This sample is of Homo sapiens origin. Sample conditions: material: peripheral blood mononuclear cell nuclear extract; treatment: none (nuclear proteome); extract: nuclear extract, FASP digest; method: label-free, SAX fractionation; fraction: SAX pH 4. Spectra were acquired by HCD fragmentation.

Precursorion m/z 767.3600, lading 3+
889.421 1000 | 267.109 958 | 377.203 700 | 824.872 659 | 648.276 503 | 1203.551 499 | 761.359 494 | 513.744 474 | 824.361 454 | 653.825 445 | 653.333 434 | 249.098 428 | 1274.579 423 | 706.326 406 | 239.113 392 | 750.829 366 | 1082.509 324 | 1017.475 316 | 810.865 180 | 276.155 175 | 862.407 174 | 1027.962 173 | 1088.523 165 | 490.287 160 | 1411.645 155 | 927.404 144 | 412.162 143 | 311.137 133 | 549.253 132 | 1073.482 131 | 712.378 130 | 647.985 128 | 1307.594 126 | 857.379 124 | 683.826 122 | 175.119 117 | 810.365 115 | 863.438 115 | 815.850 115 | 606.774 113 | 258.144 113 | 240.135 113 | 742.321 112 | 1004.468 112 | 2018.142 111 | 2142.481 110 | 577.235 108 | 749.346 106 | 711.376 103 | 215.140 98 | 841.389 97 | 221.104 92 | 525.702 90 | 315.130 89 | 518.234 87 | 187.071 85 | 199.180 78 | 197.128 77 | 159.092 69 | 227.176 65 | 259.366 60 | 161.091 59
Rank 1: HEYFALQHADSSNFYITEK
P(correct): 0.99
Mods: none; Calculated monoisotopic mass: 2299.0546 Da; Precursor error: +1.6 ppm; Protein: Engulfment and cell motility protein 1 (ELMO1, Q92556); Residues: 46-64; Neutral mass: 2299.058 Da; Order not fixed by the main ion series: H1-E2, Y3-F4, S11-N13, E18-K19
Interpreted peaks: b(7) at 889.421, b(2) at 267.109, y(3) at 377.203, b(5) at 648.276, y(10) at 1203.551, b(6) at 761.359, b(8)++ at 513.744, b(14)++ at 824.361, b(2)-H2O at 249.098, y(11) at 1274.579, y(12)++ at 706.326, a(2) at 239.113, b(13)++ at 750.829, y(17)++ at 1017.475, y(2) at 276.155, y(15)++ at 862.407, y(9) at 1088.523, y(4) at 490.287, y(12) at 1411.645, b(3)-H2O at 412.162, internal-YF at 311.137, y(18)-NH3++ at 1073.482, b(14)-NH3++ at 815.850, b(10)++ at 606.774, y(2)-H2O at 258.144, b(13)-NH3++ at 742.321, b(4) at 577.235, internal-IT at 215.140, internal-AD at 187.071, internal-IT-H2O at 197.128